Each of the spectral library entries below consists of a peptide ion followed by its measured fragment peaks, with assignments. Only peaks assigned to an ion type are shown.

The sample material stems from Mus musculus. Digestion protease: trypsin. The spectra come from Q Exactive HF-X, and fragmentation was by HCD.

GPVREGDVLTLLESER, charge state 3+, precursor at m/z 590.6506
175.118 23 y1
187.144 32 LT-CO internal
197.128 12 PV internal
215.138 22 LT internal
227.175 6 LL internal
391.192 34 y3
405.708 8 b8(2+)
410.246 6 b4
462.254 6 b9(2+)
503.769 17 b10-H2O(2+)
520.236 62 y4
539.294 7 b5
633.319 100 y5
711.340 52 b7
746.402 37 y6
810.410 61 b8
847.450 74 y7
848.443 24 y15-NH3(2+)
923.498 24 b9
960.532 9 y8
1006.530 30 b10-H2O
1024.533 20 b10
1137.625 7 b11
Certainty: firm, 99%